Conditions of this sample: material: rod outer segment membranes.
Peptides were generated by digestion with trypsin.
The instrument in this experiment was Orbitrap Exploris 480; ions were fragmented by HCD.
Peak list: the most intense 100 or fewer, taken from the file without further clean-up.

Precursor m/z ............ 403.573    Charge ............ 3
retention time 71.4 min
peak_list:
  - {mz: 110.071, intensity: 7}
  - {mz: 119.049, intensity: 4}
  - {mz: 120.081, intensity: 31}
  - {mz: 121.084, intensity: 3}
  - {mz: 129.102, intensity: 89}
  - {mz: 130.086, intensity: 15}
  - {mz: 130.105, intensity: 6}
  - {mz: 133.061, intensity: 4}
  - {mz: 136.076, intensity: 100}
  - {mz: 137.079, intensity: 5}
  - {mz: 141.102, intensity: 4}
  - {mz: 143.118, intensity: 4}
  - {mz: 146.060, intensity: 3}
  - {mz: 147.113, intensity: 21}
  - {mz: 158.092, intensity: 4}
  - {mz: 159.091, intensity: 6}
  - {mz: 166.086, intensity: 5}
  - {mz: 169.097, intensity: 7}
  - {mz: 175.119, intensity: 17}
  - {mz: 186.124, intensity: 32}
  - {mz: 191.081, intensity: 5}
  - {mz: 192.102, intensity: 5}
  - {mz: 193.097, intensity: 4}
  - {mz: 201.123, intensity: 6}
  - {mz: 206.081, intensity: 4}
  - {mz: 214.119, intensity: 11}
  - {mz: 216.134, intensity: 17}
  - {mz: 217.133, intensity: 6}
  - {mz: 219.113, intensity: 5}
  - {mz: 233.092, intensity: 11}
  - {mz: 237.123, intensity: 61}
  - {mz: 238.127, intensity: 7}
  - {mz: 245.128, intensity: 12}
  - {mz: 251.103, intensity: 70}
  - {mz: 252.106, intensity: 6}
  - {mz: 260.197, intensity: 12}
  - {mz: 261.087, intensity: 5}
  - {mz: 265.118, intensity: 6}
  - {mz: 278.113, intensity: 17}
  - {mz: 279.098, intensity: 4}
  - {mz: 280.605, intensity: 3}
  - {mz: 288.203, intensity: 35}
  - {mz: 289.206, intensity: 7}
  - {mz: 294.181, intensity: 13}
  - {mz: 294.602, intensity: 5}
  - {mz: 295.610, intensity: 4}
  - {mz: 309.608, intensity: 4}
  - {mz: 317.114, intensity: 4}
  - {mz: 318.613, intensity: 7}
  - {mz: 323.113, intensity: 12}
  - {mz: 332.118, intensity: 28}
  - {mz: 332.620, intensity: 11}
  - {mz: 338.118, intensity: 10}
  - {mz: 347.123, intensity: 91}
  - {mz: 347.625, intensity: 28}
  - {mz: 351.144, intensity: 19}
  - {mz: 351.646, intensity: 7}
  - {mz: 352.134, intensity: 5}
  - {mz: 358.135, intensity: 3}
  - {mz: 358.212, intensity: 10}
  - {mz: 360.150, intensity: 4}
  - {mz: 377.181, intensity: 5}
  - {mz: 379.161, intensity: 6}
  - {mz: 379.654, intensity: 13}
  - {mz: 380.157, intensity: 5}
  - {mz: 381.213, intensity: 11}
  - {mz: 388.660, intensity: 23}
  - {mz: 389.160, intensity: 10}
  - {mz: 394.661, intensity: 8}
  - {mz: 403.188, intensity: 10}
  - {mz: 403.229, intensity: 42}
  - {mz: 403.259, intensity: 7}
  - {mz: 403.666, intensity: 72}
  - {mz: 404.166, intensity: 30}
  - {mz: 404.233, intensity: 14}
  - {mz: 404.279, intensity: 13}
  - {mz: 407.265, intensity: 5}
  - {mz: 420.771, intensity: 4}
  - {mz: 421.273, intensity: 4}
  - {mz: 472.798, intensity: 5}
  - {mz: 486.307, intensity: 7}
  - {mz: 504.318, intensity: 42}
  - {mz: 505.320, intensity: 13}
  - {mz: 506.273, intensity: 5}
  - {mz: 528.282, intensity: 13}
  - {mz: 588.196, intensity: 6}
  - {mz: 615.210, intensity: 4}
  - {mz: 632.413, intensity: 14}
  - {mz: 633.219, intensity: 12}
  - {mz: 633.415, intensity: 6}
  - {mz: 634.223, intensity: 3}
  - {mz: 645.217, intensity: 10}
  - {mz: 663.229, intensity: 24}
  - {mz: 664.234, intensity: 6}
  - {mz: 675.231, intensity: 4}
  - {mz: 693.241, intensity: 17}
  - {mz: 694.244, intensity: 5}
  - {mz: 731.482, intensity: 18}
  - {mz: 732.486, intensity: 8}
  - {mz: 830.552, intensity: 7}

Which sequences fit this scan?
TYNVVKPFLK
Probability: 0.99
Other possibilities: none found

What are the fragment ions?
F immonium 120.08, F immonium M+1 121.08, y1-H2O 129.10, y1-NH3 130.09, y1-H2O M+1 130.11, Y immonium 136.08, Y immonium M+1 137.08, y1 147.11, a2 237.12, a2 M+1 238.13, y2 260.20, b2 265.12, int(PFL) 358.21, int(YNV) 377.18, b3 379.16, y3 407.27, y8++ 472.80, y4-H2O 486.31, y4 504.32, y4 M+1 505.32, y5 632.41, y5 M+1 633.42, y6 731.48, y6 M+1 732.49, y7 830.55

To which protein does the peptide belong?
Retinaldehyde-binding protein 1 (RLBP1, P10123), residues 250 to 259.